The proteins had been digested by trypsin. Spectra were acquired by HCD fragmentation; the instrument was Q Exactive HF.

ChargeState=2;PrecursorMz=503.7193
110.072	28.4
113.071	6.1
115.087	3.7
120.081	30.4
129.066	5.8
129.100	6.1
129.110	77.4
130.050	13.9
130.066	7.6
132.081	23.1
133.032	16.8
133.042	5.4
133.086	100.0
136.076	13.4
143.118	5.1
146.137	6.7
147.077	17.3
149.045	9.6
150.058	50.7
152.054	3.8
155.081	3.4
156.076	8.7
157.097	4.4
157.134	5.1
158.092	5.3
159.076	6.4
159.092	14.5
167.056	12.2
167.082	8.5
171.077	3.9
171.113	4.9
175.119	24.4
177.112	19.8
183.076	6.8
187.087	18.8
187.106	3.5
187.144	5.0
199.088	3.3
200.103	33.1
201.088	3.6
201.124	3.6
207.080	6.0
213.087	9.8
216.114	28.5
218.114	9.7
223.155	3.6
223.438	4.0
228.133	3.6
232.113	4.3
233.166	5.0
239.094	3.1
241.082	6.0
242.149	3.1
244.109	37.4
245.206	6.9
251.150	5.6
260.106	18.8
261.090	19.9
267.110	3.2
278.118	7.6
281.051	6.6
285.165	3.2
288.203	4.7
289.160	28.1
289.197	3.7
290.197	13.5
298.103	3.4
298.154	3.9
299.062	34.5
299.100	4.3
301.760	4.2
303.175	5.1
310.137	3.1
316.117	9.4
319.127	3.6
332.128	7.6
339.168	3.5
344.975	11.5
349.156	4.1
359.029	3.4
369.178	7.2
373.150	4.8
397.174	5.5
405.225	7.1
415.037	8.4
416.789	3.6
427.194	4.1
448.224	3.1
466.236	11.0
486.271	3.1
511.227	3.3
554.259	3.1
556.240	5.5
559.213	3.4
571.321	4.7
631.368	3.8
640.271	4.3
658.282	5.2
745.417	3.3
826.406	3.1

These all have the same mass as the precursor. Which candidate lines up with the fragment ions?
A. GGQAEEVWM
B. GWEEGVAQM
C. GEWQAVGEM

GWEEGVAQM, listed as B. Match counts for b and y ions: 1 for A, 8 for B and 2 for C.

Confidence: secure, 99%
Fragment ions:
y1 150.06
imm. W 159.09
a2 216.11
b2 244.11
y2-H2O 260.11
y2-NH3 261.09
y2 278.12
y3-NH3 332.13
y3 349.16
b3 373.15
y4 448.22
b5 559.21
b6-H2O 640.27
b6 658.28